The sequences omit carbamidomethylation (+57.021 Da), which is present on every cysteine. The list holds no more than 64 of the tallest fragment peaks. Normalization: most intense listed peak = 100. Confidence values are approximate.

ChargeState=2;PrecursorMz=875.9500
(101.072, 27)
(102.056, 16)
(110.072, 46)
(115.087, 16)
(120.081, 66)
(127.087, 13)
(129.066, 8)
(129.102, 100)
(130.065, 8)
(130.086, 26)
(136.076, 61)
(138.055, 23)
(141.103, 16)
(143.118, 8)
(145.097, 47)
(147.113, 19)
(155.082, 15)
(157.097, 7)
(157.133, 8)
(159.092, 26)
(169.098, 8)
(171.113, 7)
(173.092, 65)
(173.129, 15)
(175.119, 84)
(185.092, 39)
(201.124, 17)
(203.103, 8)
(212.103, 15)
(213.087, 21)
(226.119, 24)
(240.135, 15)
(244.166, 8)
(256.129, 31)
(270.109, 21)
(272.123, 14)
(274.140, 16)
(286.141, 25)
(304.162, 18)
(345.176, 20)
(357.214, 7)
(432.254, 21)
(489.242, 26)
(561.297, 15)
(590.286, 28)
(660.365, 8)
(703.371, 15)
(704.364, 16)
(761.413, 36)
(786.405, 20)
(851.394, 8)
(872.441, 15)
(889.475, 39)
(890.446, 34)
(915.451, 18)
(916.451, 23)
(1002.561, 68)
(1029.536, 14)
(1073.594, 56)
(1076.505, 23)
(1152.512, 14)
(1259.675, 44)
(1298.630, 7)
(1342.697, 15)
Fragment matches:
imm. Q 101.072
imm. E 102.056
imm. W 159.092
y1 175.119
b2-H2O 185.092
b2 203.103
b3-H2O 256.129
b3 274.140
y2 304.162
b4 345.176
int(VEK) 357.214
y3 432.254
y4 561.297
y5 660.365
y6 761.413
y7-NH3 872.441
y7 889.475
y8 1002.561
y9 1073.594
y10 1259.675
Best match: TTAAM(ox)WALQTVEKER (0.90)
Elemental formula: C75H123N21O25S
Calculated mass: 1749.8720 Da
Protein match: Transmembrane protein 205 (TMEM205, Q6UW68)
Taxon: Homo sapiens
Precursor neutral mass: 1749.885 Da

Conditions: Sample: Homo sapiens. Conditions of this sample: material: primary fibroblasts; treatment: interleukin 1-beta; extract: cytoplasmic fraction; method: Q Exactive, data-dependent, label-free. The proteins underwent trypsin digestion. Fragmentation by HCD.